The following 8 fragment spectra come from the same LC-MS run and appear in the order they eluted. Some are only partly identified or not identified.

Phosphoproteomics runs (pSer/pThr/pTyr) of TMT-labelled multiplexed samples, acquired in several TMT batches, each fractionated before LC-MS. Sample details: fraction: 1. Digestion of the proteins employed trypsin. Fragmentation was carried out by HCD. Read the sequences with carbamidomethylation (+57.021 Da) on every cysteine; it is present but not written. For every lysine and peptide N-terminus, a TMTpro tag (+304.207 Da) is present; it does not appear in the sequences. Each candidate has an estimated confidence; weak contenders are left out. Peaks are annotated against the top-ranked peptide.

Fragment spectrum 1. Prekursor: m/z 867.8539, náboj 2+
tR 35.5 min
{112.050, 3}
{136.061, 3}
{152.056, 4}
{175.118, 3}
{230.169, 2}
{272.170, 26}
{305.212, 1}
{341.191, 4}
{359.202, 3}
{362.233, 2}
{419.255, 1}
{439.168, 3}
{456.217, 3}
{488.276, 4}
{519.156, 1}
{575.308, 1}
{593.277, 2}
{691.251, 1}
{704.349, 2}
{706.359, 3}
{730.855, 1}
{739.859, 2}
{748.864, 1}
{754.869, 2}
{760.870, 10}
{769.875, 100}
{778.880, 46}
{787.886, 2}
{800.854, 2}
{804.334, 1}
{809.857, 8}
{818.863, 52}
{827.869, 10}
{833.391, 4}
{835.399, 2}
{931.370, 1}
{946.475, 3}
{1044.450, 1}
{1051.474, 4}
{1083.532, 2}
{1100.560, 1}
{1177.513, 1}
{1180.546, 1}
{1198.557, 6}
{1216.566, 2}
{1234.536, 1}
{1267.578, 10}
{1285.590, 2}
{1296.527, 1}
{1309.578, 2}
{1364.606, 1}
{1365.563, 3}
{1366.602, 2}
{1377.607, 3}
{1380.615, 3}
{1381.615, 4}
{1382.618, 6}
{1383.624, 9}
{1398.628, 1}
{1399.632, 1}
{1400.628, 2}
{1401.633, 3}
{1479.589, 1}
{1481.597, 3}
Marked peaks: 175.12 -> y1 | 272.17 -> y2 | 305.21 -> whole tag | 341.19 -> y3-H3PO4 | 362.23 -> b1 | 419.26 -> b2 | 439.17 -> y3 | 456.22 -> y4-H3PO4 | 488.28 -> b3-H3PO4 | 575.31 -> b4-H3PO4 | 593.28 -> y5-H3PO4 | 691.25 -> y5 | 704.35 -> b5-H3PO4 | 706.36 -> y6-H3PO4 | 804.33 -> y6 | 818.86 -> precursor-H3PO4(2+) | 833.39 -> b6-H3PO4 | 835.40 -> y7-H3PO4 | 931.37 -> b6 | 946.48 -> b7-H3PO4 | 1044.45 -> b7 | 1051.47 -> y9-H3PO4 | 1083.53 -> b8-H3PO4 | 1198.56 -> b9-H3PO4 | 1296.53 -> b9 | 1365.56 -> b10-H3PO4
Interpretation: GGS[+79.9663]SEELHDS[+79.9663]PR
Estimated probability: 0.98
Elemental formula: C58[13C]7H106N18[15N]2O31P2

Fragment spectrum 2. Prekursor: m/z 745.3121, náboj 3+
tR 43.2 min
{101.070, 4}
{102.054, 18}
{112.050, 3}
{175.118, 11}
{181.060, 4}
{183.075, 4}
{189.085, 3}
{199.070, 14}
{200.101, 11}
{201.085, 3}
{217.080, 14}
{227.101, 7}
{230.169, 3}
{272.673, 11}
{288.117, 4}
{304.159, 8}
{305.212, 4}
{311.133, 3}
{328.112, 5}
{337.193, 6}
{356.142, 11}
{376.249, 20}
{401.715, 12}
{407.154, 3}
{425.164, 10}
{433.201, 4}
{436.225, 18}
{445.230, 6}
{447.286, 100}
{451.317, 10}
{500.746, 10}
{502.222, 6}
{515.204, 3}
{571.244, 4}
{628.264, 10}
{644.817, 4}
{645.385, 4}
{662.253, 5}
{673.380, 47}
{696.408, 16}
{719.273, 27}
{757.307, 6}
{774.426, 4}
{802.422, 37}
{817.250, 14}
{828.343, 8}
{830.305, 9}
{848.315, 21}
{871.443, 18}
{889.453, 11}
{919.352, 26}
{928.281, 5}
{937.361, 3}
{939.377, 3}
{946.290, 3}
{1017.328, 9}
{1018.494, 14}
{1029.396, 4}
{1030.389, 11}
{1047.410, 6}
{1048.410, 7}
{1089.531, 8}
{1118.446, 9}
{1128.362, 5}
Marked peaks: 101.07 -> imm(Q) | 102.05 -> imm(E) | 175.12 -> y1 | 183.08 -> int(EA-H2O) | 189.09 -> int(ES-CO) | 199.07 -> int(ES-H2O) | 200.10 -> int(AQ) | 201.09 -> int(EA) | 217.08 -> int(ES) | 227.10 -> int(PE) | 288.12 -> int(SEA) | 304.16 -> y2 | 305.21 -> whole tag | 356.14 -> int(PEE) | 376.25 -> b1 | 433.20 -> y3 | 447.29 -> b2 | 502.22 -> y4-H3PO4 | 645.39 -> a4 | 662.25 -> y5-H3PO4 | 673.38 -> b4 | 719.27 -> y6-H3PO4 | 774.43 -> a5 | 802.42 -> b5 | 817.25 -> y6 | 848.32 -> y7-H3PO4 | 871.44 -> b6-H2O | 889.45 -> b6 | 919.35 -> y8-H3PO4 | 928.28 -> y7-H2O | 946.29 -> y7 | 1017.33 -> y8 | 1018.49 -> b7 | 1047.41 -> y9-H3PO4 | 1048.41 -> y9-H3PO4 iso1 | 1089.53 -> b8 | 1118.45 -> y10-H3PO4 | 1128.36 -> y9-NH3
Interpretation: AAPEESEAQAEGCS[+79.9663]EER
Estimated probability: 0.99
Elemental formula: C79[13C]7H138N23[15N]2O40PS

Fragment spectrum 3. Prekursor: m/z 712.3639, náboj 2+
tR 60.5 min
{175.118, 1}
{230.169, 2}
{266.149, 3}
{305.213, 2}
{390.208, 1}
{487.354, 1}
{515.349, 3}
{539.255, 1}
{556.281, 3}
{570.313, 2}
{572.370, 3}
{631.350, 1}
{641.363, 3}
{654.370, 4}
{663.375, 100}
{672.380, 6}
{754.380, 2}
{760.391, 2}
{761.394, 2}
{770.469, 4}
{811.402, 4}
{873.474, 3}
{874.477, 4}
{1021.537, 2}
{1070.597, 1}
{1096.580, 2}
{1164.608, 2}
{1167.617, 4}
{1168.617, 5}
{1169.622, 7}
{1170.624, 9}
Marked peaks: 175.12 -> y1 | 305.21 -> whole tag | 390.21 -> y3 | 487.35 -> a2 | 515.35 -> b2 | 556.28 -> y5-H3PO4 | 572.37 -> b3 | 663.38 -> precursor-H3PO4(2+) | 754.38 -> y7-H3PO4 | 770.47 -> b5 | 811.40 -> y8-H3PO4
Interpretation: PLGPTPS[+79.9663]QSR
Estimated probability: 0.70

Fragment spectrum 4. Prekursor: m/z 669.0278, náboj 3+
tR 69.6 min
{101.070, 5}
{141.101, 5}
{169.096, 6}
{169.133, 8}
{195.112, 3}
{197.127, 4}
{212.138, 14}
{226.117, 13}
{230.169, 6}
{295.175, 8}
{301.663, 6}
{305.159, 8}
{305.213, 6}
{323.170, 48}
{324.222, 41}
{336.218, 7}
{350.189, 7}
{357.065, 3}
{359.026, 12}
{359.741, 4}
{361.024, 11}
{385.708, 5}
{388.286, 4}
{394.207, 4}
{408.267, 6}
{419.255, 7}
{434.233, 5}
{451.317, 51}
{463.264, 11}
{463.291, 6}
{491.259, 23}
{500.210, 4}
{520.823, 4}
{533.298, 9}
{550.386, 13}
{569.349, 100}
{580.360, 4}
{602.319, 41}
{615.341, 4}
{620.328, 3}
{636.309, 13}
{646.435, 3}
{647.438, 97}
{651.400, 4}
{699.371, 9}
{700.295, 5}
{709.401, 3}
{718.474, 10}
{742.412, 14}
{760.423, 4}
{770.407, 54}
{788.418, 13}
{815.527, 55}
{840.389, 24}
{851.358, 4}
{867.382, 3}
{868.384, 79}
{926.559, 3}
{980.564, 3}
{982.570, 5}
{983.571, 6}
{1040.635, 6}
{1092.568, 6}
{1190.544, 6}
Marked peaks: 101.07 -> imm(Q) | 141.10 -> int(PA-CO) | 169.10 -> int(PA) | 169.13 -> int(PV-CO) | 195.11 -> int(PP) | 197.13 -> int(PV) | 226.12 -> int(PQ) | 305.21 -> whole tag | 323.17 -> int(PPQ) | 324.22 -> y3(2+) | 359.74 -> y4(2+) | 394.21 -> int(APPQ) | 408.27 -> y5(2+) | 419.26 -> b1 | 451.32 -> y1 | 491.26 -> int(PAPPQ) | 520.82 -> y7(2+) | 533.30 -> b2 | 550.39 -> y2 | 569.35 -> y8(2+) | 602.32 -> b3-H3PO4 | 647.44 -> y3 | 699.37 -> b4-H3PO4 | 700.30 -> b3 | 718.47 -> y4 | 770.41 -> b5-H3PO4 | 815.53 -> y5 | 840.39 -> a5 | 851.36 -> b5-NH3 | 868.38 -> b5 | 926.56 -> y6-NH3 | 1040.64 -> y7 | 1092.57 -> b8-H3PO4 | 1190.54 -> b8
Interpretation: NNS[+79.9663]PAPPQPAPVK
Estimated probability: 0.99
Elemental formula: C74[13C]14H144N19[15N]4O27P

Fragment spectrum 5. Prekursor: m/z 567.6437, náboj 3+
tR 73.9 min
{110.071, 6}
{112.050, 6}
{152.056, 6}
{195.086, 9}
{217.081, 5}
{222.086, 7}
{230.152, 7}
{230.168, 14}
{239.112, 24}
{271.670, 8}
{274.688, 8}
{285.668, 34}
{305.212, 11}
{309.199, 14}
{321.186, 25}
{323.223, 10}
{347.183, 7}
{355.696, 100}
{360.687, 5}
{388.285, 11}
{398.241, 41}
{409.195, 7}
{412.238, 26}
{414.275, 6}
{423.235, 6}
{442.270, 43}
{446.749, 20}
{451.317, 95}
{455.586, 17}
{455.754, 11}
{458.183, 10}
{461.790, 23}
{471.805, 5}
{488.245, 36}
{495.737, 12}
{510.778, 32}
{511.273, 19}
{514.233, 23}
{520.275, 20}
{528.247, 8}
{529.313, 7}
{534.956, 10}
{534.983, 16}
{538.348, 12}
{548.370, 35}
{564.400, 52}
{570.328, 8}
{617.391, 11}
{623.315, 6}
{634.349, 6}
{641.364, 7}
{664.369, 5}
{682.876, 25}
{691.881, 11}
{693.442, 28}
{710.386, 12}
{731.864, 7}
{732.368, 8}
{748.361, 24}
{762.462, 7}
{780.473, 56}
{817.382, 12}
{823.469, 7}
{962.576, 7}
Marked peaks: 110.07 -> imm(H) | 217.08 -> int(SE) | 285.67 -> b2(2+) | 305.21 -> whole tag | 321.19 -> b3(2+) | 355.70 -> b4-H3PO4(2+) | 412.24 -> b5-H3PO4(2+) | 414.28 -> a1 | 442.27 -> b1 | 451.32 -> y1 | 455.75 -> b6-H3PO4(2+) | 495.74 -> b6-H2O(2+) | 520.28 -> b7-H3PO4(2+) | 534.98 -> precursor-H3PO4(3+) | 564.40 -> y2 | 570.33 -> b2 | 641.36 -> b3 | 693.44 -> y3 | 710.39 -> b4-H3PO4 | 762.46 -> y4-H2O | 780.47 -> y4 | 823.47 -> b5-H3PO4 | 962.58 -> y6-H3PO4
Interpretation: HQAS[+79.9663]ISELK
Estimated probability: 0.99
Elemental formula: C59[13C]14H124N15[15N]4O24P

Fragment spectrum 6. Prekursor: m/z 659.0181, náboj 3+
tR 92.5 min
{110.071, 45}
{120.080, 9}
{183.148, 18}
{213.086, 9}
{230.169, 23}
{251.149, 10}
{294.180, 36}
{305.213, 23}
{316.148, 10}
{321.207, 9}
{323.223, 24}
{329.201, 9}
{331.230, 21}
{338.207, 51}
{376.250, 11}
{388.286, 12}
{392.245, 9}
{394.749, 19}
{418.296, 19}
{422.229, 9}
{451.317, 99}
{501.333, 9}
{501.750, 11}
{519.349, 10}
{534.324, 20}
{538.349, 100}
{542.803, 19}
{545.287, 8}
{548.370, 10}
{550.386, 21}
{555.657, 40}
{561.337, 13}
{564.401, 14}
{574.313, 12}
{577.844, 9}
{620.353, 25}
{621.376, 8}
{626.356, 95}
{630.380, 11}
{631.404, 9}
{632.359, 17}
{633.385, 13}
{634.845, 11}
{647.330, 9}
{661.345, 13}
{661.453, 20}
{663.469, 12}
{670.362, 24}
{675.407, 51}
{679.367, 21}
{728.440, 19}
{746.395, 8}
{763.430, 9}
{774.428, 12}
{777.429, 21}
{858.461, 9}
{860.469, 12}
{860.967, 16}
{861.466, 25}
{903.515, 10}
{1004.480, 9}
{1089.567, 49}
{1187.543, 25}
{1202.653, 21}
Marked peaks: 110.07 -> imm(H) | 251.15 -> int(IH) | 305.21 -> whole tag | 316.15 -> int(SLD) | 329.20 -> y3-H2O(2+) | 338.21 -> y3(2+) | 376.25 -> b1 | 394.75 -> y4(2+) | 451.32 -> y1 | 538.35 -> y2 | 574.31 -> b3-H3PO4 | 626.36 -> precursor-H3PO4(3+) | 661.35 -> b4-H3PO4 | 670.36 -> b10-H3PO4(2+) | 675.41 -> y3 | 774.43 -> b5-H3PO4 | 861.47 -> b6-H3PO4 | 903.52 -> y5 | 1089.57 -> b8-H3PO4 | 1187.54 -> b8 | 1202.65 -> b9-H3PO4
Interpretation: AES[+79.9663]SLSLDIHSK
Estimated probability: 0.70
Competing matches: AESS[+79.9663]LSLDIHSK (0.20); AESSLS[+79.9663]LDIHSK (0.05)

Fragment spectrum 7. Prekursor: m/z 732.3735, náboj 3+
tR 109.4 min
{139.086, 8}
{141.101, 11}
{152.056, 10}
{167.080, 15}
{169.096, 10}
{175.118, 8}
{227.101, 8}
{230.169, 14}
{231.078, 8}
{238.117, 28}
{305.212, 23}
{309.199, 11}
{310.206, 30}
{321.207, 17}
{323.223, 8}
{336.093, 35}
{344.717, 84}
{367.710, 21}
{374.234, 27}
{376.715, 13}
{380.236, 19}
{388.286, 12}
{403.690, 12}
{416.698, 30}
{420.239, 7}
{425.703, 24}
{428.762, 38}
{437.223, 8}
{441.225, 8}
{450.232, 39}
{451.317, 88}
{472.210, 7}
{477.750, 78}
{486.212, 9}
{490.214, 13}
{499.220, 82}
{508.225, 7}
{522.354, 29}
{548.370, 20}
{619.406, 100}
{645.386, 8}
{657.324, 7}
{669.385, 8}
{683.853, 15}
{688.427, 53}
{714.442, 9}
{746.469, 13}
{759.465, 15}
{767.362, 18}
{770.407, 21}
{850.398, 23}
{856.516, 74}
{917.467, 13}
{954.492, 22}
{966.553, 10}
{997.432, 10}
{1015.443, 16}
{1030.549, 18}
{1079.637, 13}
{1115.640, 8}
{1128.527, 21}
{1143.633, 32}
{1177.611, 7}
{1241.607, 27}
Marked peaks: 141.10 -> int(PA-CO) | 169.10 -> int(PA) | 305.21 -> whole tag | 310.21 -> y3(2+) | 336.09 -> int(PAS[+79.9663]) | 344.72 -> y4-H3PO4(2+) | 380.24 -> y5-H3PO4(2+) | 428.76 -> y6-H3PO4(2+) | 451.32 -> y1 | 472.21 -> b1 | 477.75 -> y6(2+) | 522.35 -> y2 | 619.41 -> y3 | 657.32 -> int(PPTTM[+15.9949]L) | 669.39 -> b4-H3PO4 | 688.43 -> y4-H3PO4 | 759.47 -> y5-H3PO4 | 767.36 -> b4 | 850.40 -> b5-H2O | 856.52 -> y6-H3PO4 | 917.47 -> b6-H3PO4 | 954.49 -> y6 | 997.43 -> b6-H2O | 1015.44 -> b6 | 1030.55 -> b7-H3PO4 | 1128.53 -> b7 | 1143.63 -> b8-H3PO4 | 1177.61 -> b8-CH4SO | 1241.61 -> b8
Interpretation: S[+79.9663]PPTTM[+15.9949]LLPAS[+79.9663]PAK
Estimated probability: 0.99
Elemental formula: C79[13C]14H159N17[15N]4O32P2S

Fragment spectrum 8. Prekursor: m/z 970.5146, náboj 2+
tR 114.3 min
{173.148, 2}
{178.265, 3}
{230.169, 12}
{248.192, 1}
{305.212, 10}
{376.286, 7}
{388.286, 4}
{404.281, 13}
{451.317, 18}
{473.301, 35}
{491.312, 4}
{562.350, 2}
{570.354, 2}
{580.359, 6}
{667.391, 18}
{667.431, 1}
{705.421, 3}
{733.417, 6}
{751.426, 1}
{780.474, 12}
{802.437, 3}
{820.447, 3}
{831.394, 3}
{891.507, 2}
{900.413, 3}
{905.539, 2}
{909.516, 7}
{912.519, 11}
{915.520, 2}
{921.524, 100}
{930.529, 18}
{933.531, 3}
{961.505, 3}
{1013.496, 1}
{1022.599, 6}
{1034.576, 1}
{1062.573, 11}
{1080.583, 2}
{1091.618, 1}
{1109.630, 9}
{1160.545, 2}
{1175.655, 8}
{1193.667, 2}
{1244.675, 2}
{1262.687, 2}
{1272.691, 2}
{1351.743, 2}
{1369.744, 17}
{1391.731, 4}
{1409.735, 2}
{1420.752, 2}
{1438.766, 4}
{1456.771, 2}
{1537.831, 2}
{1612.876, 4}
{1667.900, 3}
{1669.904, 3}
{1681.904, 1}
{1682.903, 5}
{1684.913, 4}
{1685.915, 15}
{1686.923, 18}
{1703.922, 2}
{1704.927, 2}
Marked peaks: 305.21 -> whole tag | 376.29 -> a1 | 404.28 -> b1 | 451.32 -> y1 | 473.30 -> b2-H3PO4 | 562.35 -> y2-H2O | 570.35 -> b3-H3PO4 | 580.36 -> y2 | 667.39 -> y3 | 733.42 -> b4-H3PO4 | 780.47 -> y4 | 820.45 -> b5-H3PO4 | 831.39 -> b4 | 891.51 -> y5-H2O | 900.41 -> b5-H2O | 909.52 -> y5 | 921.52 -> precursor-H3PO4(2+) | 933.53 -> b6-H3PO4 | 961.51 -> precursor-H2O(2+) | 1013.50 -> b6-H2O | 1022.60 -> y6 | 1062.57 -> b7-H3PO4 | 1091.62 -> y7-H2O | 1109.63 -> y7 | 1160.55 -> b7 | 1175.66 -> b8-H3PO4 | 1262.69 -> b9-H3PO4 | 1272.69 -> y8 | 1351.74 -> y9-H2O | 1369.74 -> y9 | 1391.73 -> b10-H3PO4 | 1438.77 -> y10-H3PO4
Interpretation: VS[+79.9663]PYSLEISEK
Estimated probability: 0.99
Elemental formula: C72[13C]14H141N14[15N]4O29P